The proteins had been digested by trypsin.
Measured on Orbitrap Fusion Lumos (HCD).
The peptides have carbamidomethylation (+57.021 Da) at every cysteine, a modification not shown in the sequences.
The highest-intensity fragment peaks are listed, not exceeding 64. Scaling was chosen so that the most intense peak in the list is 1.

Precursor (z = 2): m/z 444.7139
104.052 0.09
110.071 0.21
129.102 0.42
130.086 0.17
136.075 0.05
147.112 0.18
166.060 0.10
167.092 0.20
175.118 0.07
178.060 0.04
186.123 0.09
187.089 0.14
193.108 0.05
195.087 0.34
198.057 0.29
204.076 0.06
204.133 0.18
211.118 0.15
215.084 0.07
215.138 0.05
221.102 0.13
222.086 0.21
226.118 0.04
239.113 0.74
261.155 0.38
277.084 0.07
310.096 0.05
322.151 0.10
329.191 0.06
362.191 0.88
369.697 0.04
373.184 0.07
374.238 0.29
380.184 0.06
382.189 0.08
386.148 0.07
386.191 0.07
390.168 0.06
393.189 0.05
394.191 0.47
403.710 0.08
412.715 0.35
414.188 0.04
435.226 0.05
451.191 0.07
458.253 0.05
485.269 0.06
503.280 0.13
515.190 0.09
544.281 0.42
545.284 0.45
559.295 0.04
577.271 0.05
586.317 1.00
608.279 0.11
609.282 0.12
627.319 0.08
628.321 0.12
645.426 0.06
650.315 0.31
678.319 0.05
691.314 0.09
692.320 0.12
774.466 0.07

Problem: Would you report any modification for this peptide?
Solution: Yes, this peptide carries oxidation on M3.

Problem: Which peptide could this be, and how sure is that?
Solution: THM(+15.99)ELGGK
Estimated probability: 0.99

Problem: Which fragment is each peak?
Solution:
  147.112 y1+
  204.133 y2+
  261.155 y3+
  374.238 y4+
  503.280 y5+
  650.315 y6+
  394.191 y7++
  239.113 b2+
  386.148 b3+
  515.190 b4+
  129.102 y1-H2O+
  130.086 y1-NH3+
  186.123 y2-H2O+
  485.269 y5-H2O+
  586.317 y6-CH4SO+
  362.191 y7-CH4SO++
  221.102 b2-H2O+
  322.151 b3-CH4SO+
  451.191 b4-CH4SO+
  678.319 b7-CH4SO+
  211.118 a2+
  412.715 p-CH4SO++
  390.168 internal M(+15.99)EL
  104.052 imm(M)
  110.071 imm(H)

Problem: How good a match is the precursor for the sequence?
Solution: Theory gives m/z 444.7158; the error is then -4.3 ppm.

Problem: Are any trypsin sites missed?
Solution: Count: 0.